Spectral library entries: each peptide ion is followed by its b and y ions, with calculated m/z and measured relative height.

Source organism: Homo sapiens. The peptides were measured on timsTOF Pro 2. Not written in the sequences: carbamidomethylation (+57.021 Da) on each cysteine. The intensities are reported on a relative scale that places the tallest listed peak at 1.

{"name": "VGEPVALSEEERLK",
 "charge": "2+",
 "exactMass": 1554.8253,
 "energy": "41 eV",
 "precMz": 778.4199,
 "mzs": [286.140,383.193,416.298,545.341,553.298,666.382,674.383,803.426,890.458,1003.542,1011.499,1074.579,1173.647],
 "intensities": [0.50,0.51,0.60,0.33,0.30,0.42,0.39,0.57,1.00,0.17,0.22,0.27,0.34],
 "label": ["b(3)","b(4)","y(3)","y(4)","b(6)","b(7)","y(5)","y(6)","y(7)","y(8)","b(10)","y(9)","y(10)"]}

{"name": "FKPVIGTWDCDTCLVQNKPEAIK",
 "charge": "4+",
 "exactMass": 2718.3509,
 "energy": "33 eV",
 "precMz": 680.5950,
 "mzs": [276.171,372.226,464.267,472.292,522.779,557.329,570.343,585.376,642.397,650.358,660.308,685.424,700.882,743.445,758.395,799.467,838.411,895.924,896.923,927.526,929.524,988.964,1044.551,1067.998,1124.541,1204.582,1400.757],
 "intensities": [0.40,0.43,0.58,0.61,0.54,0.51,0.42,0.31,0.33,0.60,0.64,0.12,0.52,1.00,0.56,0.31,0.43,0.63,0.52,0.30,0.33,0.48,0.24,0.44,0.08,0.32,0.13],
 "label": ["b(2)","b(7)^2+","y(8)^2+","b(4)","b(9)^2+","y(5)","y(10)^2+","b(5)","b(6)","y(11)^2+","b(11)^2+","y(6)","y(12)^2+","b(7)","y(13)^2+","y(7)","y(14)^2+","y(15)^2+","b(15)^2+","y(8)","b(8)","y(16)^2+","b(9)","y(18)^2+","y(19)^2+","b(10)","y(12)"]}

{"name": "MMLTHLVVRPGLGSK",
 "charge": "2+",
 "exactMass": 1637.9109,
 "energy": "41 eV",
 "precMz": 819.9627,
 "mzs": [558.325,614.279,714.426,727.363,813.494,912.562,1025.647,1081.601],
 "intensities": [1.00,0.75,0.87,0.89,0.69,0.84,0.97,0.40],
 "label": ["y(6)","b(5)","y(7)","b(6)","y(8)","y(9)","y(10)","b(9)"]}

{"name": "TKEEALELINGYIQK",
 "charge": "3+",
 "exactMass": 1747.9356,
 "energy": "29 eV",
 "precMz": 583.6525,
 "mzs": [275.171,388.255,457.745,474.779,488.235,559.272,599.819,608.340,672.356,722.383,801.399,835.467,914.483,948.551,1361.695,1474.779],
 "intensities": [0.54,0.62,0.54,0.84,0.33,0.91,0.84,0.56,0.47,1.00,0.46,0.56,0.41,0.28,0.15,0.38],
 "label": ["y(2)","y(3)","b(8)^2+","y(8)^2+","b(4)","b(5)","b(11)^2+","y(5)","b(6)","y(6)","b(7)","y(7)","b(8)","y(8)","b(12)","b(13)"]}